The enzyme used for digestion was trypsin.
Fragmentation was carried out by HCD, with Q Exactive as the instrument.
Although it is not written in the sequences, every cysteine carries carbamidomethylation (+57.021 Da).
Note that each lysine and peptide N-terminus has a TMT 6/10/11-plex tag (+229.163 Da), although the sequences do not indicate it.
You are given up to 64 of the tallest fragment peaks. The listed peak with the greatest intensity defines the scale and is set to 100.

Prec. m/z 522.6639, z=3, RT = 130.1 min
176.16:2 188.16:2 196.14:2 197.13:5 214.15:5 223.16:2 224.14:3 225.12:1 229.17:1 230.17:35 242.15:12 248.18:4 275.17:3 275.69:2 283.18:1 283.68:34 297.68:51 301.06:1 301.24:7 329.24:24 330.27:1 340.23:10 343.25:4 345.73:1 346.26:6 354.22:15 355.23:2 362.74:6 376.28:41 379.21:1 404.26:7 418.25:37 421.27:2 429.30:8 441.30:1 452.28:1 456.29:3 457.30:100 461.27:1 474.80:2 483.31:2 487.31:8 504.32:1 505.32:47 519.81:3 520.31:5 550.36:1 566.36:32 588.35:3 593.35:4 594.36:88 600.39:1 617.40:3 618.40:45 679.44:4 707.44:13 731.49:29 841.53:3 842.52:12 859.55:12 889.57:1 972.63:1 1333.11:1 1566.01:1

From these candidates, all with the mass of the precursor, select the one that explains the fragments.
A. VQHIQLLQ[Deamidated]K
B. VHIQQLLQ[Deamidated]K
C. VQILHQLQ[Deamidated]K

Answer A: VQHIQLLQ[Deamidated]K.

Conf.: firm, 99%
Labelled peaks:
b2: 457.30
b3: 594.36
b3++: 297.68
y2: 505.32
y3: 618.40
y1: 376.28
b5++: 418.25
intact tag: 230.17
a3: 566.36
y4: 731.49
b1: 329.24
b4++: 354.22
b4: 707.44
y5-NH3: 842.52
int(IQ): 242.15
y5: 859.55
y2-H2O: 487.31
a2: 429.30
a1: 301.24
int(IQ-CO): 214.15
a4: 679.44
int(IQL): 355.23
b6++: 474.80
y3-H2O: 600.39
y6: 972.63
int(QHI): 379.21